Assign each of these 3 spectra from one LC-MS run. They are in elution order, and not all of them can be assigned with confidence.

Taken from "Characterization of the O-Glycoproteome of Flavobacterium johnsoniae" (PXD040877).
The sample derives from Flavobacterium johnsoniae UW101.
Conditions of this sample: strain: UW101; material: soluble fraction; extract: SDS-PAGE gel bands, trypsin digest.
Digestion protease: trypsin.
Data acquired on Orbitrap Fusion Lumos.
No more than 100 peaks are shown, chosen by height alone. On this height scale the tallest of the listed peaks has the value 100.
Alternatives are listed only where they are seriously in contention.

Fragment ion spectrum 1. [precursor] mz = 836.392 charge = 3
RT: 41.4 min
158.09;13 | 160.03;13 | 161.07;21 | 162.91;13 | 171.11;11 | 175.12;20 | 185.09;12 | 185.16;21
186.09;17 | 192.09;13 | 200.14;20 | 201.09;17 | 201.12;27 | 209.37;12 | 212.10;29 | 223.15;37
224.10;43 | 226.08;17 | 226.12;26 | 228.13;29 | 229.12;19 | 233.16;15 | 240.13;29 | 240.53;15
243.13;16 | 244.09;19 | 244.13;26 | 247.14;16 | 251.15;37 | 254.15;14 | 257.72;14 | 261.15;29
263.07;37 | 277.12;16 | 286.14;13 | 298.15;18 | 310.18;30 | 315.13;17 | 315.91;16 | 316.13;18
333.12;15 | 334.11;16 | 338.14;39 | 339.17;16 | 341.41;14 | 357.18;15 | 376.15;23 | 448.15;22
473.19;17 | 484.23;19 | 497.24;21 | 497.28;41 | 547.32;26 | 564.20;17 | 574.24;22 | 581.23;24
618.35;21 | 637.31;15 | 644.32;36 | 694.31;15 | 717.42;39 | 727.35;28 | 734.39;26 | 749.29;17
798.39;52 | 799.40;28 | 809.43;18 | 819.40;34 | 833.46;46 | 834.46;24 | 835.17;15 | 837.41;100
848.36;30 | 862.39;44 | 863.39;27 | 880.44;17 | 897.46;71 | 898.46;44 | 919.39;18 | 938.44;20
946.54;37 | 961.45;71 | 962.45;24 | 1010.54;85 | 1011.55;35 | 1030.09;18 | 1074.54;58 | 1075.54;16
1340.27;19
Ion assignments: 161.07 (a2), 244.13 (y2-NH3), 261.15 (y2), 497.28 (y4), 749.29 (b8), 848.36 (b9), 862.39 (y7), 863.39 (y7 iso1), 919.39 (b10), 961.45 (y8), 962.45 (y8 iso1), 1074.54 (y9), 1075.54 (y9 iso1)
Putative peptide: GMGGAM(+15.99)DLVASAENIIVAM(+31.99)MHVNK
Certainty: 20%
Competing matches: GM(+15.99)GGAMDLVASAENIIVAMM(+31.99)HVNK - 10%; GM(+15.99)GGAMDLVASAENIIVAM(+31.99)MHVNK - 10%
The site of the modification is ambiguous.
Precursor neutral mass: 2506.154 Da

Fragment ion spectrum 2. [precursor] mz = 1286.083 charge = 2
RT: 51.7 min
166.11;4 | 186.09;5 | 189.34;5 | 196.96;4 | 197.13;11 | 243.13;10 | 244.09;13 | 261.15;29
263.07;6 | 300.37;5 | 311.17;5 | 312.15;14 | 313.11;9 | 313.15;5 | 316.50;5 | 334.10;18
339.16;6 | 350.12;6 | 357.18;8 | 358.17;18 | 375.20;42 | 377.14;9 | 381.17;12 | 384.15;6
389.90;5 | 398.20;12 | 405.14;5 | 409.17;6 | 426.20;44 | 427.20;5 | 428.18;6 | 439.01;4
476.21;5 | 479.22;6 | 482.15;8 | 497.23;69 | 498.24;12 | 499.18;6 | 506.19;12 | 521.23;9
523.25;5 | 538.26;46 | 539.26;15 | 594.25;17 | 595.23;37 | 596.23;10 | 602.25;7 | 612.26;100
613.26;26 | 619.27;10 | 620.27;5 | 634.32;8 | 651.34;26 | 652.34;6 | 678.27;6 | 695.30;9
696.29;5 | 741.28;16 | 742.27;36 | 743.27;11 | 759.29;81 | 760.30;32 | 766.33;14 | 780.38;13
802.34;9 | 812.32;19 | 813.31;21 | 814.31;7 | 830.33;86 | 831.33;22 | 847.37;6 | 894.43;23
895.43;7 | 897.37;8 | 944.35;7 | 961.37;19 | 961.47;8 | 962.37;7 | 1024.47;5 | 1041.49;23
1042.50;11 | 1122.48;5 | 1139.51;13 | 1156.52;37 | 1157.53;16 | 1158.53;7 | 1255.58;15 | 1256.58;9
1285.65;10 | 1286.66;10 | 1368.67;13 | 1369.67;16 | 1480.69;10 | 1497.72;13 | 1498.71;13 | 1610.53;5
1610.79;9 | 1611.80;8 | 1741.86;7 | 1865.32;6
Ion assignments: 186.09 (NA internal), 197.13 (b2), 243.13 (IE internal), 244.09 (NE internal), 261.15 (y3), 263.07 (DM(+15.99) internal), 312.15 (b3), 334.10 (ADM(+15.99) internal), 339.16 (NEL-H2O internal), 350.12 (M(+15.99)AM internal), 357.18 (NEL internal), 358.17 (y4-NH3), 375.20 (y4), 377.14 (DFN internal), 398.20 (a4), 405.14 (ADM(+15.99)A internal), 409.17 (b4-NH3), 426.20 (b4), 427.20 (b4 iso1), 476.21 (VDFN internal), 479.22 (b5-H2O), 497.23 (b5), 498.24 (b5 iso1), 506.19 (DFNE internal), 521.23 (y5-NH3), 538.26 (y5), 539.26 (y5 iso1), 594.25 (b6-H2O), 595.23 (b6-NH3), 612.26 (b6), 613.26 (b6 iso1), 634.32 (y6-NH3), 651.34 (y6), 652.34 (y6 iso1), 695.30 (b7-CH4SO), 741.28 (b7-H2O), 742.27 (b7-NH3), 743.27 (b7-NH3 iso1), 759.29 (b7), 760.30 (b7 iso1), 766.33 (b8-CH4SO), 780.38 (y7), 802.34 (a8), 812.32 (b8-H2O), 813.31 (b8-NH3), 814.31 (b8-NH3 iso1), 830.33 (b8), 831.33 (b8 iso1), 894.43 (y8), 895.43 (y8 iso1), 897.37 (b9-CH4SO), 961.37 (b9), 962.37 (b9 iso1), 1024.47 (y9-NH3), 1041.49 (y9), 1042.50 (y9 iso1), 1139.51 (b11-CH4SO), 1156.52 (y10), 1157.53 (y10 iso1), 1158.53 (y10 iso2), 1255.58 (y11), 1256.58 (y11 iso1), 1368.67 (y12), 1369.67 (y12 iso1), 1480.69 (y13-NH3), 1497.72 (y13), 1498.71 (y13 iso1), 1610.79 (y14), 1611.80 (y14 iso1)
Putative peptide: (+26.02)-LGDNADM(+15.99)AMIELVDFNELYNGGK
Certainty: 90%
Competing matches: -
Mods: an acetaldehyde adduct on the N-terminus and oxidation on M7
Share of listed intensity explained: 87%
Precursor neutral mass: 2570.151 Da
Residues the ladder does not order: L1-G2, G21-K23

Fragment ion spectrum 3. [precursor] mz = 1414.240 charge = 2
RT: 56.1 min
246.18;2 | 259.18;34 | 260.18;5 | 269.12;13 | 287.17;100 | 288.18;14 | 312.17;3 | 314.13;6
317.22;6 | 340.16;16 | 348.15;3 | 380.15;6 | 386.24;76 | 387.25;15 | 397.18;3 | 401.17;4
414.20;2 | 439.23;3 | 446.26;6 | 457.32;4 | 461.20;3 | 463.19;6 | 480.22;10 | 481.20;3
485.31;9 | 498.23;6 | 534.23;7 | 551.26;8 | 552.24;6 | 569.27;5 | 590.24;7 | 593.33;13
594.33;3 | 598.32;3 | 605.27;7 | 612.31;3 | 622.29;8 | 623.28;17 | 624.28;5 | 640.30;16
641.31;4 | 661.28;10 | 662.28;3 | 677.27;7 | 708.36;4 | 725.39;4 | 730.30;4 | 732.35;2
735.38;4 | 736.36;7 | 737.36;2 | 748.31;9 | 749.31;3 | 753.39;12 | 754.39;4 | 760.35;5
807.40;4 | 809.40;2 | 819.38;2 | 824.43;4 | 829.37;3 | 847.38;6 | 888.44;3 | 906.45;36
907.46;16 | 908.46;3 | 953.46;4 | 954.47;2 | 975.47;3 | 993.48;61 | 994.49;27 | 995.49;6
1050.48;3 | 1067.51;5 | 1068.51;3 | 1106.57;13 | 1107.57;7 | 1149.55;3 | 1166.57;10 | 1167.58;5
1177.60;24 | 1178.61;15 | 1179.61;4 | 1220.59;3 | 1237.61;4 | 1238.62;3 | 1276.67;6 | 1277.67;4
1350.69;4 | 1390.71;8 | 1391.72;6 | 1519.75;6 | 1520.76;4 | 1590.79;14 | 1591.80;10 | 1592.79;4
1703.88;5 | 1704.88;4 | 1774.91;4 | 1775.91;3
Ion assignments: 246.18 (y2), 259.18 (a2), 260.18 (a2 iso1), 269.12 (PGN internal), 287.17 (b2), 288.18 (b2 iso1), 314.13 (PTD internal), 317.22 (y3), 340.16 (PGNA internal), 348.15 (FEA internal), 386.24 (b3), 387.25 (b3 iso1), 397.18 (PGNAG internal), 401.17 (SPTD internal), 414.20 (AENV internal), 446.26 (y4), 457.32 (a4), 461.20 (PTDF internal), 485.31 (b4), 498.23 (PGNAGT internal), 590.24 (PTDFE internal), 593.33 (y5), 594.33 (y5 iso1), 661.28 (PTDFEA internal), 662.28 (PTDFEA internal iso1), 708.36 (y6), 809.40 (y7), 888.44 (y8-H2O), 906.45 (y8), 907.46 (y8 iso1), 908.46 (y8 iso2), 975.47 (y9-H2O), 993.48 (y9), 994.49 (y9 iso1), 995.49 (y9 iso2), 1106.57 (y10), 1107.57 (y10 iso1), 1177.60 (y11), 1178.61 (y11 iso1), 1179.61 (y11 iso2), 1276.67 (y12), 1277.67 (y12 iso1), 1390.71 (y13), 1391.72 (y13 iso1), 1519.75 (y14), 1520.76 (y14 iso1), 1590.79 (y15), 1591.80 (y15 iso1), 1592.79 (y15 iso2), 1703.88 (y16), 1704.88 (y16 iso1), 1774.91 (y17), 1775.91 (y17 iso1)
Putative peptide: (+26.02)-LFVVPGNAGTAAIAENVAISPTDFEAVK
Certainty: 90%
Competing matches: -
Mods: an acetaldehyde adduct on the N-terminus
Share of listed intensity explained: 72%
Precursor neutral mass: 2826.465 Da
Residues the ladder does not order: L1-F2, P5-A11, V27-K28